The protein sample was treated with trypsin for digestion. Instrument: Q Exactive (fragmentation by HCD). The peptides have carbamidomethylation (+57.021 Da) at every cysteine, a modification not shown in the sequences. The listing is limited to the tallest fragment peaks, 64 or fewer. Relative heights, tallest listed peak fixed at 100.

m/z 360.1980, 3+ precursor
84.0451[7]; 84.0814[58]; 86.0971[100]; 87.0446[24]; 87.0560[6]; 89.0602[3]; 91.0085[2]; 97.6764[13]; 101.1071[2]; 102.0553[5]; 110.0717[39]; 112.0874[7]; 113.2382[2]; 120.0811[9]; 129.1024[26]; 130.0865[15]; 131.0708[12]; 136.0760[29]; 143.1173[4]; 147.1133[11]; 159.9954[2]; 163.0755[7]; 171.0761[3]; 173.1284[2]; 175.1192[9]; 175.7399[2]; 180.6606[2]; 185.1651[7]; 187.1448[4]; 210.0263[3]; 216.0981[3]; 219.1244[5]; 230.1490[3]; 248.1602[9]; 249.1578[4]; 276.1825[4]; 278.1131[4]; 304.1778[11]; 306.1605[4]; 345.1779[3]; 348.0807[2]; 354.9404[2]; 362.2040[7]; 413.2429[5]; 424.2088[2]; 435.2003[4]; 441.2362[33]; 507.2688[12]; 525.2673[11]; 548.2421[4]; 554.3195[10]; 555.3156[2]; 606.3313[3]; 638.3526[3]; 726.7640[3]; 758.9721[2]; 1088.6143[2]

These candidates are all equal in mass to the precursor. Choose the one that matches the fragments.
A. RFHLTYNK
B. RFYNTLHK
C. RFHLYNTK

Answer C: RFHLYNTK. The counts of b and y ions that match are 6 for A, 2 for B and 8 for C.

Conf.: very high
Labelled peaks:
m/z 147.1133: y1
m/z 248.1602: y2
m/z 362.2040: y3
m/z 525.2673: y4
m/z 638.3526: y5
m/z 304.1778: b2
m/z 441.2362: b3
m/z 554.3195: b4
m/z 129.1024: y1-18
m/z 130.0865: y1-17
m/z 230.1490: y2-18
m/z 345.1779: y3-17
m/z 424.2088: b3-17
m/z 276.1825: a2
m/z 413.2429: a3
m/z 216.0981: int. NT
m/z 278.1131: int. YN
m/z 84.0814: imm. K-17
m/z 86.0971: imm. L/I
m/z 87.0560: imm. N
m/z 101.1071: imm. K
m/z 110.0717: imm. H
m/z 112.0874: imm. R-17
m/z 120.0811: imm. F
m/z 136.0760: imm. Y